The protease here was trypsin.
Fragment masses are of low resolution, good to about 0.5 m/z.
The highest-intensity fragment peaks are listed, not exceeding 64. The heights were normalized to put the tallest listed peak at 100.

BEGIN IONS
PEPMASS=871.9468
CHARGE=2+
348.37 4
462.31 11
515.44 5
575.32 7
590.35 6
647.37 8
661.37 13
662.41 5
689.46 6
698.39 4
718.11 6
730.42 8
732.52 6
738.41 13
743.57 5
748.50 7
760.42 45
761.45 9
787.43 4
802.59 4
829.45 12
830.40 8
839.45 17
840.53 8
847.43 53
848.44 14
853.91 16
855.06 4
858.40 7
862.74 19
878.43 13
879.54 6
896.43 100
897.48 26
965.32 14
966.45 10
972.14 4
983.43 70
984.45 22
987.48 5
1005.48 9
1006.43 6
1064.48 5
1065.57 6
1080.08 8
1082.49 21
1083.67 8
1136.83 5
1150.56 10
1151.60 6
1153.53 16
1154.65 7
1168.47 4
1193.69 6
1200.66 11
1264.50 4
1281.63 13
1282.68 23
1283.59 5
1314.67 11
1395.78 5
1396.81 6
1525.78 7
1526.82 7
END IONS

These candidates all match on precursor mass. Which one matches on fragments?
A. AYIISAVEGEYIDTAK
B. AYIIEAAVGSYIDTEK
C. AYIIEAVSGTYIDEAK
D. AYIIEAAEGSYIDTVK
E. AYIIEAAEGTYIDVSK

Select C (AYIIEAVSGTYIDEAK). A count of matched b and y ions gives 9 for A, 10 for B, 21 for C, 16 for D and 9 for E.

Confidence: confident
Annotation: y4 (462.31), y5 (575.32), y6 (738.41), y7 (839.45), y8 (896.43), y9 (983.43), y10 (1082.49), y11 (1153.53), y12 (1282.68), y13 (1395.78), y13²⁺ (698.39), b5 (590.35), b6 (661.37), b7 (760.42), b8 (847.43), b10 (1005.48), b11 (1168.47), b12 (1281.63), b13 (1396.81), b14 (1525.78), y8-H2O (878.43), y10-H2O (1064.48), y10-NH3 (1065.57), y12-H2O (1264.50), b8-H2O (829.45), b10-H2O (987.48), b11-H2O (1150.56), a7 (732.52), p-H2O²⁺ (862.74), b6 M+1 (662.41), b7 M+1 (761.45), y7 M+1 (840.53), b8 M+1 (848.44), y8-H2O M+1 (879.54), y8 M+1 (897.48), y9 M+1 (984.45), b10 M+1 (1006.43), y10 M+1 (1083.67), y11 M+1 (1154.65), y12 M+1 (1283.59), b14 M+1 (1526.82)